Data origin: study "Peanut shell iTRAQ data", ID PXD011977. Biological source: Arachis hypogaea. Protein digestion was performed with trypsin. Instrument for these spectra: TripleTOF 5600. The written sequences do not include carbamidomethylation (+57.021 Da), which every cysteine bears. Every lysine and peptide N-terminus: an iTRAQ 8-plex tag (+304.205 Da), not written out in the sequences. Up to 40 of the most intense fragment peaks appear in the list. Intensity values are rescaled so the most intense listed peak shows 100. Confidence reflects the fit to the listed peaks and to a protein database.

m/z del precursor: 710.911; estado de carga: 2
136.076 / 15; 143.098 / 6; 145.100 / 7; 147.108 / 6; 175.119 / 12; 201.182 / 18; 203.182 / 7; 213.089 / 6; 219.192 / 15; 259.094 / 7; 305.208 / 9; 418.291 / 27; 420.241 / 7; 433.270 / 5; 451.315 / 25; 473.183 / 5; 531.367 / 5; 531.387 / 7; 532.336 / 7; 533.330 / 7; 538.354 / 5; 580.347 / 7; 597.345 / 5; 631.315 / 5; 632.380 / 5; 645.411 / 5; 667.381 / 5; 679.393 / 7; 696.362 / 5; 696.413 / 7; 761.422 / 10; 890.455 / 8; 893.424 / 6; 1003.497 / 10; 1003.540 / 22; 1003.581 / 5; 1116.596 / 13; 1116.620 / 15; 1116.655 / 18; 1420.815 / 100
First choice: LLEETLTAAR (prob. 0.99)
Neutral mass: 1419.807 Da
Order not fixed by the main ion series: T5-L6, T7-A9
Matched peaks: [(175.119, "y(1)"), (418.291, "b(1)"), (531.387, "b(2)"), (632.380, "y(6)"), (761.422, "y(7)"), (890.455, "y(8)"), (1003.540, "y(9)"), (1003.581, "b(6)")]